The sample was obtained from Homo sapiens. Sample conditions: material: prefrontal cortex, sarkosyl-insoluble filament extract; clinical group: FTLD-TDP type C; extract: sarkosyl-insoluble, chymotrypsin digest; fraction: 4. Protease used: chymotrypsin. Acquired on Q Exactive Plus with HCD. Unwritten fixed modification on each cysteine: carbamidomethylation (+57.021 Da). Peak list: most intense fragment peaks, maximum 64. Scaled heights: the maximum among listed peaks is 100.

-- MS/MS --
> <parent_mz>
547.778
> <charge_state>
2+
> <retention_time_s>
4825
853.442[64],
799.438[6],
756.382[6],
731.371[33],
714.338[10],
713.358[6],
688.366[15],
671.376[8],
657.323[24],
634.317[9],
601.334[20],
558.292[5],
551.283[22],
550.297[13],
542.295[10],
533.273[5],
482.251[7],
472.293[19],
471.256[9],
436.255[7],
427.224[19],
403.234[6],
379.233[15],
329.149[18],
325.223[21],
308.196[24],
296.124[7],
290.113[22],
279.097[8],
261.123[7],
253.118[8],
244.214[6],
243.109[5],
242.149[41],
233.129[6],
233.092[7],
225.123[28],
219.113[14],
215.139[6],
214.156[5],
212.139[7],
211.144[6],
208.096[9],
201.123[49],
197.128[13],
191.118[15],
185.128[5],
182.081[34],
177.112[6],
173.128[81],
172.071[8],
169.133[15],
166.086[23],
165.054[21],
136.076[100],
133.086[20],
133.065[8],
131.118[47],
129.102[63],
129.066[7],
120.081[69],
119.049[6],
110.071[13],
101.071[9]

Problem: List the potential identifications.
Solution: TVYPPLAGNY - 99%

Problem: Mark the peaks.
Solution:
* 136.076 = imm. Y
* 173.128 = a2
* 182.081 = y1
* 201.123 = b2
* 242.149 = LAG internal
* 243.109 = AGN internal
* 279.097 = y2-NH3
* 296.124 = y2
* 308.196 = PPL internal
* 379.233 = PPLA internal
* 436.255 = PPLAG internal
* 471.256 = YPPL internal
* 550.297 = PPLAGN internal
* 558.292 = b5
* 634.317 = y6
* 671.376 = b6
* 714.338 = y7-NH3
* 731.371 = y7
* 799.438 = b8

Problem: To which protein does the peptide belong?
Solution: Cytochrome c oxidase subunit 1 (MT-CO1, P00395), residues 127 to 136.